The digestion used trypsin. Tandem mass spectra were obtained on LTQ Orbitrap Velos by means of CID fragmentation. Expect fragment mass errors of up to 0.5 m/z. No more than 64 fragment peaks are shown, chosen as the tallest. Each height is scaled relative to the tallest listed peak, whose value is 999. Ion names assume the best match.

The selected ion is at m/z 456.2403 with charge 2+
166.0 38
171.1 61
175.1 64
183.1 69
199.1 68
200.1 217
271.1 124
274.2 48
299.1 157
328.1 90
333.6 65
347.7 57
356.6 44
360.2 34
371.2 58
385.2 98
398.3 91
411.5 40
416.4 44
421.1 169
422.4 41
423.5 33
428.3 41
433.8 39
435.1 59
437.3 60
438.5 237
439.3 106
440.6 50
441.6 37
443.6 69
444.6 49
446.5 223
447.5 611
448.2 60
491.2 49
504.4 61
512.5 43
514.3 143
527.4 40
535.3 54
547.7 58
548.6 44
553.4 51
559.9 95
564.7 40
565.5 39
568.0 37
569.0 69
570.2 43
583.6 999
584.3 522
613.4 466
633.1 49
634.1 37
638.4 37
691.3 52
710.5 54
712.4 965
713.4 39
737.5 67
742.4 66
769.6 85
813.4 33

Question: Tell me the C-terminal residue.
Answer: The residue is arginine (R).

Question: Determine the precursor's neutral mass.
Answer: Using (m/z − 1.00728) × 2, the mass is 910.466 Da.

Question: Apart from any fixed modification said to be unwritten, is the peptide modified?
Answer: No, none.

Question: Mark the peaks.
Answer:
y1+: 175.1
y2+: 274.2
y4+: 584.3
y5+: 712.4
b2+: 200.1
b3+: 328.1
b4+: 491.2
b5+: 638.4
b6+: 737.5
b2-NH3+: 183.1
y3+ or y6++: 421.1
prec-H2O++: 447.5
y5+ iso1: 713.4

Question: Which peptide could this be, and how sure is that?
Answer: AQQYFVR
Confidence in the match: 0.98

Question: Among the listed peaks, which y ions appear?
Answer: y1, y2, y4 and y5.

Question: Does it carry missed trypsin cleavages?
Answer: No.